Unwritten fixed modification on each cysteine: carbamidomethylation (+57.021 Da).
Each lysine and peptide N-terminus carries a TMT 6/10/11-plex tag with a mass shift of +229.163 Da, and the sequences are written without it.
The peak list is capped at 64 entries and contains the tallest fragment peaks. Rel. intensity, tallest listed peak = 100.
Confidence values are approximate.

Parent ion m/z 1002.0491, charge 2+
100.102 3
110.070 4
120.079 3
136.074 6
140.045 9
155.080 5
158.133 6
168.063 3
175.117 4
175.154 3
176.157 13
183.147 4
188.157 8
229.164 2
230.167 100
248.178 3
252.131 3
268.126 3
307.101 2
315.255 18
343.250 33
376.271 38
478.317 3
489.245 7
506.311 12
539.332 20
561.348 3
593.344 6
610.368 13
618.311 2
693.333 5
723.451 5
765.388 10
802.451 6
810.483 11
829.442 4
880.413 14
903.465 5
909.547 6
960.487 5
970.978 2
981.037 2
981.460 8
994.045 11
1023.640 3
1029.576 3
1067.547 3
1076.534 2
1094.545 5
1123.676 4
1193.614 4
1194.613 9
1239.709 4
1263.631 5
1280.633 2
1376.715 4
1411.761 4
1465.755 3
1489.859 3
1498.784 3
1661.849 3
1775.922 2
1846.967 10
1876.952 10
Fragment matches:
| m/z | ion |
|---|---|
| 376.271 | y1 +K |
| 539.332 | y2 +Y |
| 610.368 | y3 +A |
| 723.451 | y4 +L |
| 810.483 | y5 +S |
| 909.547 | y6 +V |
| 1123.676 | y8 +TI |
| 343.250 | b1 +L |
| 506.311 | b2 +Y |
| 593.344 | b3 +S |
| 765.388 | b5 +GD |
| 880.413 | b6 +D |
| 981.460 | b7 +T |
| 1094.545 | b8 +I |
| 1193.614 | b9 +V |
| 1280.633 | b10 +S |
| 1076.534 | b8-H2O |
| 315.255 | a1 |
| 478.317 | a2 |
| 136.074 | immonium Y |
| 230.167 | whole tag |
Candidate: LYSGDDTIVSLAYK [confident]
PTMs: only the fixed ones
Theoretical neutral mass: 2002.1029 Da
Precursor error: -9.6 ppm
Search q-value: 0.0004
Organism: Nematostella vectensis

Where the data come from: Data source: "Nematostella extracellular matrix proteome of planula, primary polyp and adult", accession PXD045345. The sample was prepared from Nematostella vectensis. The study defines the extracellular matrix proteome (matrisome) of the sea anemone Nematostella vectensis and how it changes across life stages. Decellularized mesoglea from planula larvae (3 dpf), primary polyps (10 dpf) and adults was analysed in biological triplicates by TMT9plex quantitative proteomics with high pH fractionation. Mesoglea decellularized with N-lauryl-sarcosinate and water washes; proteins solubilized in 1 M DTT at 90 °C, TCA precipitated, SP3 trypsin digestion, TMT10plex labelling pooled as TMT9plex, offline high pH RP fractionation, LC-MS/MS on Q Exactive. Sample details: material: decellularized mesoglea (extracellular matrix). Proteins were proteolysed with trypsin. Spectra were acquired on Q Exactive.